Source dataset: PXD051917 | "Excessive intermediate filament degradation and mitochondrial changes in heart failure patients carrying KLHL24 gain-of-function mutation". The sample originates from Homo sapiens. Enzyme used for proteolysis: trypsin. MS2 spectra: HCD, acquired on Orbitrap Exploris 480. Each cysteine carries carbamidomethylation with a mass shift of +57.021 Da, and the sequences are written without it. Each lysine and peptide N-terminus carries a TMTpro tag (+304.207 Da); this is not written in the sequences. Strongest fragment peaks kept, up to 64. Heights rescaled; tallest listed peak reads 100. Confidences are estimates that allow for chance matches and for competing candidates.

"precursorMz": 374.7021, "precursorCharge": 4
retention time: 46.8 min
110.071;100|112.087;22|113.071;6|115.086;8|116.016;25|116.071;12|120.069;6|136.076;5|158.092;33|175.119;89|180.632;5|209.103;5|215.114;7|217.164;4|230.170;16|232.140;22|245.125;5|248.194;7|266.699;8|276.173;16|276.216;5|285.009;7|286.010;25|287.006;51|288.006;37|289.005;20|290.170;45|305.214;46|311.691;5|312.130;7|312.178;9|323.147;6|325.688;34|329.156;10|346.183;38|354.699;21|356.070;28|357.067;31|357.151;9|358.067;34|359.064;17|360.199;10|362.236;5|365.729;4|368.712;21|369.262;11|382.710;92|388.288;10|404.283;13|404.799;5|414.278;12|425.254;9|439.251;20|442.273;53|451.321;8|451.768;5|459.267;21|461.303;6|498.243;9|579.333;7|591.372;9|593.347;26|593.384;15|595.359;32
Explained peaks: y1 +R = 175.119, y2 +G = 232.140, y3 +N = 346.183, y4 +L = 459.267, b1 +H = 442.273, b2 +H = 579.333, b2^2 = 290.170, b3^2 +A = 325.688, b4^2 +N = 382.710, b5^2 +L = 439.251, y1-NH3 = 158.092, y2-NH3 = 215.114, y3-NH3 = 329.156, a1 = 414.278, internal HA = 209.103, internal HAN = 323.147, H immonium = 110.071, R-NH3 immonium = 112.087, whole tag = 305.214
Best hit: HHANLCLNGR (very high)
Chemical formula: C56[13C]7H103N21[15N]2O17S
Theoretical neutral mass: 1494.7799 Da
Mass error: -0.4 ppm
Cleavages seen: 9 of 9
Source protein: Fibrillin-2 (FBN2, P35556)
Position in protein: 500-509
Species: Homo sapiens
Observed mass: 1494.779 Da
Order not fixed by the main ion series: none